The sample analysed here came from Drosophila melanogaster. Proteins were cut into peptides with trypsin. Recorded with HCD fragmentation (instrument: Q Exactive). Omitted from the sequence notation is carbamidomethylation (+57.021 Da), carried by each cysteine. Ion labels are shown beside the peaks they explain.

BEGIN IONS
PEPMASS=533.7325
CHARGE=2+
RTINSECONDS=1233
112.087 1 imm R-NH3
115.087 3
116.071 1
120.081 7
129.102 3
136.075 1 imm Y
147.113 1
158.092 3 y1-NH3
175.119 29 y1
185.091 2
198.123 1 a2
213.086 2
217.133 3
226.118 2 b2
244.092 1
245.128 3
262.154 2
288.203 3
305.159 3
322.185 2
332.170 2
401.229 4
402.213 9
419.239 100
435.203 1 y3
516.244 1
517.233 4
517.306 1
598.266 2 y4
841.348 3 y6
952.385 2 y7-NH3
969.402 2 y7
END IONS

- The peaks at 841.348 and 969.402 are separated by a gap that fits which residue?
  Measured gap 128.054 versus residue mass 128.059: a match to glutamine (Q).

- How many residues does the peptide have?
  A total of 8 residues.

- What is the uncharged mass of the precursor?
  1065.450 Da, from (m/z − 1.00728) × 2.

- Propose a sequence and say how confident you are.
  PQNEYMER (0.99)

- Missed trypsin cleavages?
  Missed cleavages: none.

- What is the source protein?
  Ribosome biogenesis protein NSA2 homolog (Ip259, O76994), residues 2 to 9.

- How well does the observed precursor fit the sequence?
  Calculation gives m/z 533.7347, hence an error of -4.2 ppm.